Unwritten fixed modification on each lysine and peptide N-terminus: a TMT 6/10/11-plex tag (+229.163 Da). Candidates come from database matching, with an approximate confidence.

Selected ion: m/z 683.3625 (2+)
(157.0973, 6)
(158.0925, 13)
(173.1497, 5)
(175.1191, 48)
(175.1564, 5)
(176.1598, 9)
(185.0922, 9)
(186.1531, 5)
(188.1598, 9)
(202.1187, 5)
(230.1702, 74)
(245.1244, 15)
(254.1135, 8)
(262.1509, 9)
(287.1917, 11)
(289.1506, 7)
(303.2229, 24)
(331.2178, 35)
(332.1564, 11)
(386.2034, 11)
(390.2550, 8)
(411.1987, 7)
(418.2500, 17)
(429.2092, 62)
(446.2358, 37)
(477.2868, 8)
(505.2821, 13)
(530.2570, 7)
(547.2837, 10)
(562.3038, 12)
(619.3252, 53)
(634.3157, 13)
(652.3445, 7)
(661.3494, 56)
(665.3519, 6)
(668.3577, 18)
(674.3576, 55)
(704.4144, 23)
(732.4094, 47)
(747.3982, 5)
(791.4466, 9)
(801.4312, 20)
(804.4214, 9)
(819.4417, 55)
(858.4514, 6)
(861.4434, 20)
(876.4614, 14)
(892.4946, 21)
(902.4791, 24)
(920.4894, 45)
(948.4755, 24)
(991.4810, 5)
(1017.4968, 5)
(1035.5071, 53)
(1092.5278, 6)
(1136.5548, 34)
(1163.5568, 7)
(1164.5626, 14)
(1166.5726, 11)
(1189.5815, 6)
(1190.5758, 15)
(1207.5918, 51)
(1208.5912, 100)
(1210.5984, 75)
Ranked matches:
1. TSSGGLSTPSSR (firm)
Theoretical neutral mass: 1364.7099 Da; Precursor error: +0.4 ppm; Bonds covered: 10 of 11; Residues whose order the peaks leave open: P9-S10
Marked peaks: PS-CO internal = 157.0973, y1-NH3+ = 158.0925, y1+ = 175.1191, PS internal = 185.0922, cleaved tag = 230.1702, y2-NH3+ = 245.1244, y2+ = 262.1509, a1+ = 303.2229, b1+ = 331.2178, y3-NH3+ = 332.1564, a2+ = 390.2550, b2+ = 418.2500, y4-NH3+ = 429.2092, y4+ = 446.2358, a3+ = 477.2868, b3+ = 505.2821, y5-NH3+ = 530.2570, y5+ = 547.2837, b4+ = 562.3038, b5+ = 619.3252, y6+ = 634.3157, parent-H2O++ = 674.3576, a6+ = 704.4144, b6+ = 732.4094, y7+ = 747.3982, a7+ = 791.4466, b7-H2O+ = 801.4312, y8+ = 804.4214, b7+ = 819.4417, y9+ = 861.4434, a8+ = 892.4946, b8-H2O+ = 902.4791, b8+ = 920.4894, y10+ = 948.4755, y11-H2O+ = 1017.4968, y11+ = 1035.5071

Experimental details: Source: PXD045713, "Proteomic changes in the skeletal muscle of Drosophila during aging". The sample was obtained from Drosophila melanogaster. Sample details: run type: fraction series; strain: w1118; material: thorax (skeletal muscle), male; mixed conditions: age 1 week and 8 weeks; fraction: 11. The peptides result from digestion with trypsin. Which instrument and fragmentation? Orbitrap Fusion and HCD.